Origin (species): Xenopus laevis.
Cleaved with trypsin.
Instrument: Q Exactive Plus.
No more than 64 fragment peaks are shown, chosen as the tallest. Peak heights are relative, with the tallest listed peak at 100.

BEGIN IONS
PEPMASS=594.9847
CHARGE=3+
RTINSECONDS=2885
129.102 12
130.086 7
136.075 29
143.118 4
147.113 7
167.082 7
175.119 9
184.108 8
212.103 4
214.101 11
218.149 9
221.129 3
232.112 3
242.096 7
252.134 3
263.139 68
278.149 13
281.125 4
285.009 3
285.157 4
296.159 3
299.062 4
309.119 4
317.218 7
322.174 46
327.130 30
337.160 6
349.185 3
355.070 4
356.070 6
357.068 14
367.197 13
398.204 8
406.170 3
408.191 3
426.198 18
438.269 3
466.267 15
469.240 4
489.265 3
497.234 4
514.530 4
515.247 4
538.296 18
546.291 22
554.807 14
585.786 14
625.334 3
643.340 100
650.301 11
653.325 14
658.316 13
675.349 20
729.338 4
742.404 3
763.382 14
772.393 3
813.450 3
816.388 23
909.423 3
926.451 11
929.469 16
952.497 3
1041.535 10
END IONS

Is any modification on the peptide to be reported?
No, there is none to report.

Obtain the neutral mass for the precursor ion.
Neutral mass: 1781.932 Da; formula: (m/z − 1.00728) × 3.

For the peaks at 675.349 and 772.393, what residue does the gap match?
The residue mass of proline (P) is 97.053, which matches the gap of 97.044.

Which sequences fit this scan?
VGINYQPPTAVPGGDVAK
Conf.: firm

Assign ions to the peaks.
147.11,y1
218.15,y2
317.22,y3
489.27,y5
546.29,y6
643.34,y7
322.17,y7^2+
742.40,y8
813.45,y9
554.81,y12^2+
675.35,b6
772.39,b7
1041.54,b10
130.09,y1-NH3
625.33,y7-H2O
367.20,b4-NH3
658.32,b6-NH3
952.50,b9-H2O
129.10,a2
212.10,internal-PGG
278.15,internal-PPT-H2O
285.16,internal-GIN
296.16,internal-PPT
327.13,internal-PGGD
406.17,internal-NYQ
426.20,internal-PGGDV
466.27,internal-PPTAV
497.23,internal-PGGDVA
136.08,imm(Y)

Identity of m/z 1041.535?
For m/z 1041.535, the assignment is b10: the first 10 residues (VGINYQPPTA), charge 1+.

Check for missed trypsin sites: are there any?
There are none.